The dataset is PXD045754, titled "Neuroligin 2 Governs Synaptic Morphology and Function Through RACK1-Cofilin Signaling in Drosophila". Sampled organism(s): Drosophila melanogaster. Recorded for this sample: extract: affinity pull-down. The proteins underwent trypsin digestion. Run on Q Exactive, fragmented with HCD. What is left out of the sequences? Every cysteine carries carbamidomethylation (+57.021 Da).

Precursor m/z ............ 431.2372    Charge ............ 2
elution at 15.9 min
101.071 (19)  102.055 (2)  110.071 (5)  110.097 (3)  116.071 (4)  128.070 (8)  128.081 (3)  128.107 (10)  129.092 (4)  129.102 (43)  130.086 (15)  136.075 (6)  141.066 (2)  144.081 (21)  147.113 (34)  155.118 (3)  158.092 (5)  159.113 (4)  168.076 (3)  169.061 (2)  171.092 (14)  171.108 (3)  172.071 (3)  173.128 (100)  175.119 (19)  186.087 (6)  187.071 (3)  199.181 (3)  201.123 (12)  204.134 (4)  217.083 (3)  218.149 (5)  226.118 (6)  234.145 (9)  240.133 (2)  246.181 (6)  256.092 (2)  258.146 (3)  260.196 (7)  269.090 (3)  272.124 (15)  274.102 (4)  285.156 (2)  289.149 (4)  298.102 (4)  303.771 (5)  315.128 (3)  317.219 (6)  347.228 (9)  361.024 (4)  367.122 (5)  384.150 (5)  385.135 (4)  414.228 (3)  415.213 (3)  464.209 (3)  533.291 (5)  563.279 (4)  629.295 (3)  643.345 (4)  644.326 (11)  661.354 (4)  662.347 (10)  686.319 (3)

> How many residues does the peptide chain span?
Residues: 8.

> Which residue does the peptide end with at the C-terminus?
K = lysine.

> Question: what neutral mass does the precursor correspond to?
From (m/z − 1.00728) × 2 we get 860.460 Da.

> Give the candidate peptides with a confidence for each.
TVQGESLK
Match probability: 0.95
Lower-ranked matches: none

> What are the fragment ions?
147.11 = y1, 260.20 = y2, 347.23 = y3, 533.29 = y5, 661.35 = y6, 201.12 = b2, 129.10 = y1-H2O, 130.09 = y1-NH3, 258.15 = y5-H2O(2+), 643.35 = y6-H2O, 644.33 = y6-NH3, 173.13 = a2, 256.09 = internal-GES-H2O, 274.10 = internal-GES, 285.16 = internal-VQG, 315.13 = internal-QGE, 101.07 = imm. Q, 102.06 = imm. E

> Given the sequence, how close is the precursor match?
The calculated value is m/z 431.2374, and the resulting error is -0.6 ppm.